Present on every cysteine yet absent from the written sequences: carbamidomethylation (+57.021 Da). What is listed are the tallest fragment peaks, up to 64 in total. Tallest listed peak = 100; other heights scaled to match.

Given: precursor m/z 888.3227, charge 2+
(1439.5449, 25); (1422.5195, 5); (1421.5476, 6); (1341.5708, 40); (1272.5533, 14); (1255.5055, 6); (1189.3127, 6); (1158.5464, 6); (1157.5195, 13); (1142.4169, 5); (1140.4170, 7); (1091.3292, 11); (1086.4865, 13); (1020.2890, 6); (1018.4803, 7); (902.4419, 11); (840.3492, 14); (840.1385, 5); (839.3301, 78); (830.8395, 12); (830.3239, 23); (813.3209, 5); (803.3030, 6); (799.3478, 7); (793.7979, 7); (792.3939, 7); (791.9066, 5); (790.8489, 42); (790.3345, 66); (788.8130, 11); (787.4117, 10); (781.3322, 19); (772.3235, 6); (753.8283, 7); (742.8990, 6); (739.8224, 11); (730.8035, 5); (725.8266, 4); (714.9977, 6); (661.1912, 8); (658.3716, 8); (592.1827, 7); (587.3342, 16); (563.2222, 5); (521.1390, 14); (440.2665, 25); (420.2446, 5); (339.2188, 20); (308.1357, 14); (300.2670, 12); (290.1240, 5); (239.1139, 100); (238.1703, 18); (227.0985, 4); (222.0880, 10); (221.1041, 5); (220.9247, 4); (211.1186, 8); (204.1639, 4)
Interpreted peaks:
238.1703,y2
339.2188,y3
440.2665,y4
587.3342,y5
658.3716,y6
787.4117,y7
902.4419,y8
1255.5055,y11
239.1139,b2
521.1390,b4
592.1827,b5
1189.3127,b10
1086.4865,y10-H3PO4
1157.5195,y11-H3PO4
1272.5533,y12-H3PO4
1439.5449,y13-H3PO4
788.8130,y14-H3PO4^2
221.1041,b2-H2O
308.1357,b3-H3PO4
1020.2890,b9-H3PO4
1091.3292,b10-H3PO4
211.1186,a2
839.3301,precursor-H3PO4^2
Assignment: THS[Phospho]DAS[Phospho]DDEAFTTSK[Label:2H(4)] - almost certain, 99%
Modifications: phosphorylation on S3, phosphorylation on S6 and a SILAC label on K15 | Formula: C65H96[2H]4N18O36P2 | Monoisotopic mass: 1774.6274 Da | Explained intensity: 53% | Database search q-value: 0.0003 | Source protein: Rho GTPase-activating protein 5 (ARHGAP5, Q13017) | Taxon: Homo sapiens | Precursor neutral mass: 1774.631 Da | Residues whose order the peaks leave open: T1-H2, S3-D4, S6-D7, S14-K15

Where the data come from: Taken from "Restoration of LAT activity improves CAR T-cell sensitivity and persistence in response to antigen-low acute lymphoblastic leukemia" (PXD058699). Sampled organism(s): Homo sapiens. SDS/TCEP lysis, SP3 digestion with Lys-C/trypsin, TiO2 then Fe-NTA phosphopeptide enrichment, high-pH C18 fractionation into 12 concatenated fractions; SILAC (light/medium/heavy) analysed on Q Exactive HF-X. Sample details: strain: Jurkat (CD22BBz CAR clone) co-incubated with NALM6; material: cells; time: 15 min co-incubation; extract: phosphopeptides (TiO2 and Fe-NTA enrichment); fraction: high pH fraction 5. The protease here was trypsin. The spectra come from Q Exactive HF-X, and fragmentation was by HCD.